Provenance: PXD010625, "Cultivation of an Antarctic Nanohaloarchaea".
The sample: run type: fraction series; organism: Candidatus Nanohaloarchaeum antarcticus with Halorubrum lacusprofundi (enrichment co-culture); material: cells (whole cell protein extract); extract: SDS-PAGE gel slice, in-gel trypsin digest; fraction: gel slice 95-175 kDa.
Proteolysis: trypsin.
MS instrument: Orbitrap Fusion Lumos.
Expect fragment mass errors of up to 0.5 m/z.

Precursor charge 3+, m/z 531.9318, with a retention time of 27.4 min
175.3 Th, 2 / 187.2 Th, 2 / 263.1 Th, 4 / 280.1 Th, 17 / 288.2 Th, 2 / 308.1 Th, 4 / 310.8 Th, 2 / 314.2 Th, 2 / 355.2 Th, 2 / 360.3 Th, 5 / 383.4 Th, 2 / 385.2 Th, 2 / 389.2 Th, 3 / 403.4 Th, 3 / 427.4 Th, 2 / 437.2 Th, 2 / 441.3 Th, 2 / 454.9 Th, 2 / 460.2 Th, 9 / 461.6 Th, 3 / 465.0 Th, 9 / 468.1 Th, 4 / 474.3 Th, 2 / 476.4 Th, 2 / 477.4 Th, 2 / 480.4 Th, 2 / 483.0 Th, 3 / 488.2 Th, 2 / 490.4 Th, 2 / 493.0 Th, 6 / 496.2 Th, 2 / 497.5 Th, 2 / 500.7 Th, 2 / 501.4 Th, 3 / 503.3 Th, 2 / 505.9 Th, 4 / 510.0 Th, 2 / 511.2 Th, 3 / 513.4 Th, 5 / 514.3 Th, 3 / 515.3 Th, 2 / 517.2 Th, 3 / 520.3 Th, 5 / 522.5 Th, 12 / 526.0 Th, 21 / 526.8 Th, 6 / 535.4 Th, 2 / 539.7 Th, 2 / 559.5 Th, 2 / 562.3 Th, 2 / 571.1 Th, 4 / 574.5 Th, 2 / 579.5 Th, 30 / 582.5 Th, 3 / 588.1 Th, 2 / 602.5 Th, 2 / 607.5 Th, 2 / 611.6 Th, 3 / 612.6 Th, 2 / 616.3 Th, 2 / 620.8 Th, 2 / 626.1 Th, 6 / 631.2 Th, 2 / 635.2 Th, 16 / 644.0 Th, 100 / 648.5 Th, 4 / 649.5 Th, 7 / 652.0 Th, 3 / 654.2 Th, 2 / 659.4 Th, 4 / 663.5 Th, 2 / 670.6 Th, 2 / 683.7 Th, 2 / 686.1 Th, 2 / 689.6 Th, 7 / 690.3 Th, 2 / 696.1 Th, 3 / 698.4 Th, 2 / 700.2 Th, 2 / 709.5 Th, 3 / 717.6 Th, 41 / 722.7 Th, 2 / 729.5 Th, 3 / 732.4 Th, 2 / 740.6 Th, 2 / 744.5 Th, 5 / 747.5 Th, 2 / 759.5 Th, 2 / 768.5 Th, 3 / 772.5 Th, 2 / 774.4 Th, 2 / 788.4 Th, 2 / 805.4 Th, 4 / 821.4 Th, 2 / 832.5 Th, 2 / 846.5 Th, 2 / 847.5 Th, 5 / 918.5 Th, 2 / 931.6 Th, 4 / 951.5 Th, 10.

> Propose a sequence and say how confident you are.
  C(+57.02)FENDRLQAATIR (99%)

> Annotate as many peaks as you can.
ion	m/z
a2	280.1
b2	308.1
b3	437.2
y4	460.2
y8 2+	465.0
y9 2+	522.5
precursor-H2O 3+	526.0
y10 2+	579.5
y11-H2O 2+ or y11-NH3 2+	635.2
y11 2+	644.0
y6	659.4
y12 2+	717.6
y7	772.5

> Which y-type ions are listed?
y4, y6, y7, y8, y9, y10, y11 and y12.

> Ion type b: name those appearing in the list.
b2 and b3.

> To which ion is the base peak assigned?
Ion: y11 2+. m/z: 644.0. Corresponds to the last 11 residues (ENDRLQAATIR), charge 2+.